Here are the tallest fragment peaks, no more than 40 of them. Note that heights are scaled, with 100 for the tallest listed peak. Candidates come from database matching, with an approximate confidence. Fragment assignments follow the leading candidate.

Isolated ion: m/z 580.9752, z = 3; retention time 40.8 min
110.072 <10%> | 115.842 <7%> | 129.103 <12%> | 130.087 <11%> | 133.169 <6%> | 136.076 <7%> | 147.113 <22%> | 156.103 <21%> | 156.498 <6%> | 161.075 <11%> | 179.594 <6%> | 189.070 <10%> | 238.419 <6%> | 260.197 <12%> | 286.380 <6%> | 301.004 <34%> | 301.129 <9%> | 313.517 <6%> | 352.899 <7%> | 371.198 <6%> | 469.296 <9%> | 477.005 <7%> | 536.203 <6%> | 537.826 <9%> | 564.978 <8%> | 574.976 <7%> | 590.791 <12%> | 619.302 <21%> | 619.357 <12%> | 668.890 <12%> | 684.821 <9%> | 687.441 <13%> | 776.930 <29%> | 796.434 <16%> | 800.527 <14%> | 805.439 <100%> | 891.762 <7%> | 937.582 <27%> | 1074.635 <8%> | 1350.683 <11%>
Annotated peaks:
- 147.113: y1 +K
- 260.197: y2 +I
- 687.441: y5 +K[Lactyl]NI
- 800.527: y6 +L
- 937.582: y7 +H
- 469.296: y7^2
- 1074.635: y8 +H
- 537.826: y8^2
- 619.357: y9^2 +Y
- 668.890: y10^2 +V
- 776.930: y12^2 +SE
- 805.439: y13^2 +G
- 189.070: b2 +MG
- 684.821: b11^2
- 129.103: y1-H2O
- 130.087: y1-NH3
- 796.434: y13-H2O^2
- 161.075: a2
- 574.976: precursor-H2O^3
- 301.129: int YH
- 110.072: Imm-H
- 136.076: Imm-Y
Best candidate: MGSEVYHHLK[Lactyl]NIIK, 90%
Modifications: lactylation on K10; Chemical formula: C78H125N21O22S; Calculated monoisotopic mass: 1739.9029 Da; Precursor mass error: +0.5 ppm; Matched intensity: 67%; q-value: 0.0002; Residues whose order the peaks leave open: S3-E4, K10-N11

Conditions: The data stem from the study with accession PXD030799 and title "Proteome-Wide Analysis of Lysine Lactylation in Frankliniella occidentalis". Taxon: Frankliniella sp. BIOUG14947-G11. Sample conditions: material: whole insect; extract: anti-lactyllysine immunoaffinity enrichment. Digestion: trypsin. Measured on Q Exactive HF (HCD).